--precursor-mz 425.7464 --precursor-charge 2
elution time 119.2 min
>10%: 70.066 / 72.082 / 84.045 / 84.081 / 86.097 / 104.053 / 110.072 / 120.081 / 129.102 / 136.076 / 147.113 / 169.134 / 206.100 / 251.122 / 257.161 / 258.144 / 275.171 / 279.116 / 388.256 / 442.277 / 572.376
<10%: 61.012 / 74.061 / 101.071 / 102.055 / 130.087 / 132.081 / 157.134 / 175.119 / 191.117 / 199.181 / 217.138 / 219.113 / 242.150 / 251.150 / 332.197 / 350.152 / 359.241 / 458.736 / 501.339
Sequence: MFALIQK [80%]; or MFAIIQK [15%]
Leucine and isoleucine cannot be told apart here.
Observed mass: 849.478 Da
Peak identities, taking the likeliest candidate: imm Q-NH3 = 84.045; imm K-NH3 = 84.081; imm L/I = 86.097; imm Q = 101.071; imm M = 104.053; imm F = 120.081; y1-H2O = 129.102; y1-NH3 = 130.087; y1 = 147.113; int FA-CO = 191.117; int FA = 219.113; int IQ = 242.150; a2 = 251.122; y2-H2O = 257.161; y2-NH3 = 258.144; y2 = 275.171; b2 = 279.116; int FAL = 332.197; b3 = 350.152; y3 = 388.256; y4 = 501.339; y5 = 572.376

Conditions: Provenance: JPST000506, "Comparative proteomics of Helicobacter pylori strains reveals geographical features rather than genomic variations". The sample: organism: Helicobacter pylori. The proteins had been digested by trypsin.